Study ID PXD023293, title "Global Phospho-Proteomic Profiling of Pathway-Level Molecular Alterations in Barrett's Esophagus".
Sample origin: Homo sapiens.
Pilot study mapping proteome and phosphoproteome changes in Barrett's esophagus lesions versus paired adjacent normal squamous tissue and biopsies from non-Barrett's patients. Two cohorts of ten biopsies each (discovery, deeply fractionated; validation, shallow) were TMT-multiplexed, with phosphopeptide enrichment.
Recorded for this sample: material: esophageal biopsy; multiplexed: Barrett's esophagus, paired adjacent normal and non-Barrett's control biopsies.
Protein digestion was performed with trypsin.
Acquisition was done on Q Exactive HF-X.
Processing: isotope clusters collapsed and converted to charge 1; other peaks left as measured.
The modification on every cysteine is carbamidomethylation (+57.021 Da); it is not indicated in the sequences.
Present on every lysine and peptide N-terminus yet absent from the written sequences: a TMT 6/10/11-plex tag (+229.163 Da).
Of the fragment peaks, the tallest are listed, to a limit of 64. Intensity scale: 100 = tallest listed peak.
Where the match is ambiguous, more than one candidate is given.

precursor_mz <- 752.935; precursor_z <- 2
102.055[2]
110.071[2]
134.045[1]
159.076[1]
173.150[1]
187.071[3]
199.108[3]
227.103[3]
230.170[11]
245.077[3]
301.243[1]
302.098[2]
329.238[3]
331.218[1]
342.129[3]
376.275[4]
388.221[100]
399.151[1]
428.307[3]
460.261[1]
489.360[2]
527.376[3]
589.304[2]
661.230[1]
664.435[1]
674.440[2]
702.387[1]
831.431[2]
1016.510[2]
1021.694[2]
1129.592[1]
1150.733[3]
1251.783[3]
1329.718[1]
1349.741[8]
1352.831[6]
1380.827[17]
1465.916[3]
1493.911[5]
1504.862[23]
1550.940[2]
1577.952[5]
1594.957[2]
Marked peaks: 376.275 y1 +K, 489.360 y2 +I, 674.440 y4 +GQ, 331.218 b1 +T, 460.261 b2 +E, 589.304 b3 +E, 702.387 b4 +L, 831.431 b5 +E, 1016.510 b7 +GQ, 1129.592 b8 +I, 1504.862 precursor, 102.055 Imm-E, 230.170 tag ion
Peptide: TEELEGQIK (90%)
Modifications: only the fixed ones
Chemical formula: C60[13C]8H115N13[15N]2O22
Calculated monoisotopic mass: 1503.8550 Da
Intensity explained: 22%
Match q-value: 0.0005
Protein match: Early endosome antigen 1 (EEA1, Q15075)
Location: 725-733
Taxon: Homo sapiens
Neutral mass: 1503.855 Da
Residues whose order the peaks leave open: G6-Q7